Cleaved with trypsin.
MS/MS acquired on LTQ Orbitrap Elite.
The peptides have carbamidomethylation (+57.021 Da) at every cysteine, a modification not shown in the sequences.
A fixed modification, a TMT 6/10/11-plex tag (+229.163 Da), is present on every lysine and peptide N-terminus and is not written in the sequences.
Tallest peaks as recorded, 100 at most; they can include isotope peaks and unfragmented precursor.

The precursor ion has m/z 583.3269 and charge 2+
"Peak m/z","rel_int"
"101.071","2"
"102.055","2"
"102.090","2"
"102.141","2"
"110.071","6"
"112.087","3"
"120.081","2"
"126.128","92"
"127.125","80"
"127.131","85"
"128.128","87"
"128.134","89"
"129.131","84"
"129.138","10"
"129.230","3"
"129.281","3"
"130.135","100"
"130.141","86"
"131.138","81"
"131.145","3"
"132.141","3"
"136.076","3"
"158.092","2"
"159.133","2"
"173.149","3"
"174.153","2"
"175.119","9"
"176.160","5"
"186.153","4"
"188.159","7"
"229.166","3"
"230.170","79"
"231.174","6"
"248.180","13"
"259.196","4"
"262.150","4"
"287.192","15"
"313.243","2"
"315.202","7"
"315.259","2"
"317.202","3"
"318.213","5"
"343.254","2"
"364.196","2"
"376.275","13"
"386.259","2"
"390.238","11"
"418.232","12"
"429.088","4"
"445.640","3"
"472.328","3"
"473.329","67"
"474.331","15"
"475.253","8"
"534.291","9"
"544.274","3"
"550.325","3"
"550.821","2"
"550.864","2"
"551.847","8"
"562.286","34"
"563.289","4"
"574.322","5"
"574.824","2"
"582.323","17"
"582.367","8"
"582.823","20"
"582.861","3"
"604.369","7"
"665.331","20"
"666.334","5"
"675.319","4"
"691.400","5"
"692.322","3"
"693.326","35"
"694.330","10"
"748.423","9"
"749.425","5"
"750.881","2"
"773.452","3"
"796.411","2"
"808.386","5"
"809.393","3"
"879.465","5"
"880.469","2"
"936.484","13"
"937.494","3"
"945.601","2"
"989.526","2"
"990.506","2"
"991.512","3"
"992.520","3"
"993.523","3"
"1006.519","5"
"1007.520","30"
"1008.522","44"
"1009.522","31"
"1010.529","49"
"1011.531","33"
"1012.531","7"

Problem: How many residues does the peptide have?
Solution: Its length is 7 residues.

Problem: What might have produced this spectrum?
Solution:
* GMGSMPK - confident, 99%

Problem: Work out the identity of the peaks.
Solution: tag reporter at 126.128; tag reporter at 127.125; tag reporter at 127.131; tag reporter at 128.128; tag reporter at 128.134; tag reporter at 129.131; tag reporter at 129.138; tag reporter at 130.135; tag reporter at 130.141; tag reporter at 131.138; tag reporter at 131.145; tag reporter iso1 at 132.141; tag ion at 230.170; tag ion iso1 at 231.174; a1 at 259.196; b1 at 287.192; y1 at 376.275; a2 at 390.238; b2 at 418.232; y2 at 473.329; y2 iso1 at 474.331; b3 at 475.253; a4 at 534.291; b4-H2O at 544.274; b4 at 562.286; b4 iso1 at 563.289; p-H2O^2+ at 574.322; p-H2O^2+ iso1 at 574.824; y3 at 604.369; a5 at 665.331; a5 iso1 at 666.334; b5-H2O at 675.319; y4 at 691.400; b5 at 693.326; b5 iso1 at 694.330; y5 at 748.423; y5 iso1 at 749.425; y6 at 879.465; y6 iso1 at 880.469

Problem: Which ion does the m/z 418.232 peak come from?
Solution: The peak at m/z 418.232 comes from b2, that is, the first 2 residues (GM), charge 1+.

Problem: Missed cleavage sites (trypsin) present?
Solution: None present.

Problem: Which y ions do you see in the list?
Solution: y1, y2, y3, y4, y5 and y6.

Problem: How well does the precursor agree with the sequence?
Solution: The calculated m/z is 583.3273, so the error is -0.7 ppm.